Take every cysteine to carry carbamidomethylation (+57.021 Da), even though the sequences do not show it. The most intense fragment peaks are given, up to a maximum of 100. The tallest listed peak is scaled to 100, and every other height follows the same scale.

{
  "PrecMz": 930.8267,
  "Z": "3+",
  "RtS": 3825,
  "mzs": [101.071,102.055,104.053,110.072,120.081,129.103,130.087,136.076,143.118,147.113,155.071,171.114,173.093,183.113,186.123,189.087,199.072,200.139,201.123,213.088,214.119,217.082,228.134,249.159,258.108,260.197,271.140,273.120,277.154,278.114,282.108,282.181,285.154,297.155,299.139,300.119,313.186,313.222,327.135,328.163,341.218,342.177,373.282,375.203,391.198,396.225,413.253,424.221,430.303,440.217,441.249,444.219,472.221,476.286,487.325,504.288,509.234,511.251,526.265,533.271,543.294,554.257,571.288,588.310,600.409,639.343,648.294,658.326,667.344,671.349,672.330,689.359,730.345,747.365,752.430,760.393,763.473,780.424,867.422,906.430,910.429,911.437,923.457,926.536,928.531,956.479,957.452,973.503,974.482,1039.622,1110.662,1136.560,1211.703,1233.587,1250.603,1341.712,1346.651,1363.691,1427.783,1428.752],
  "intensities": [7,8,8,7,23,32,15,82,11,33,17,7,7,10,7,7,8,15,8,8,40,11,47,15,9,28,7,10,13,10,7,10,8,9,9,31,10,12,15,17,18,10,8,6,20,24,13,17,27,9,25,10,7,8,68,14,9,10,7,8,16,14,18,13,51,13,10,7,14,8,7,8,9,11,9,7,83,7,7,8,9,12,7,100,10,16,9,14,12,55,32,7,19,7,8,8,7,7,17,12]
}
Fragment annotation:
m/z 147.113: y1
m/z 260.197: y2
m/z 373.282: y3
m/z 430.303: y4
m/z 487.325: y5
m/z 600.409: y6
m/z 763.473: y7
m/z 926.536: y8
m/z 1039.622: y9
m/z 1110.662: y10
m/z 1211.703: y11
m/z 1427.783: y13
m/z 214.119: b3
m/z 328.163: b4
m/z 441.249: b5
m/z 588.310: b6
m/z 689.359: b7
m/z 973.503: b10
m/z 1363.691: b14
m/z 129.103: y1-H2O
m/z 130.087: y1-NH3
m/z 424.221: b5-NH3
m/z 571.288: b6-NH3
m/z 671.349: b7-H2O
m/z 672.330: b7-NH3
m/z 956.479: b10-NH3
m/z 1233.587: b13-NH3
m/z 186.123: a3
m/z 413.253: a5
m/z 143.118: int(GL-CO)
m/z 171.114: int(GL)
m/z 173.093: int(TA)
m/z 183.113: int(LS-H2O)
m/z 189.087: int(SE-CO)
m/z 199.072: int(SE-H2O)
m/z 200.139: int(NL-CO)
m/z 201.123: int(LS)
m/z 217.082: int(SE)
m/z 228.134: int(NL)
m/z 249.159: int(LY-CO)
m/z 271.140: int(GVN)
m/z 273.120: int(TGN)
m/z 277.154: int(LY)
m/z 278.114: int(YGG)
m/z 285.154: int(GNL)
m/z 299.139: int(YY-CO)
m/z 327.135: int(YY)
m/z 341.218: int(IGGI)
m/z 375.203: int(NLF)
m/z 391.198: int(NLY)
m/z 440.217: int(LYY)
m/z 102.055: immonium E
m/z 120.081: immonium F
m/z 136.076: immonium Y
Assignment: GGVNLFTGNLYGGLSETALYYIGGIIK
Assignment confidence: 0.99
Formula: C130H200N30O38
Theoretical neutral mass: 2789.4640 Da
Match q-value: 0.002

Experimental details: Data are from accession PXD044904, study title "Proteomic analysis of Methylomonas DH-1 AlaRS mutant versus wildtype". The biological source of the sample is Methylomonas sp. Cell lysate proteins (100 µg) in TEAB reduced with DTT, alkylated with IAA, trypsin-digested, desalted on Oasis HLB; nanoLC on PepMap C18 50 cm, 130 min gradient; Q Exactive Plus positive mode, data-dependent top 12. Recorded for this sample: strain: DH-1; material: cells; medium: nitrate mineral salts medium with 20% methane. Enzyme used for proteolysis: trypsin. The fragmentation method was HCD, and the measurements were made on Q Exactive Plus.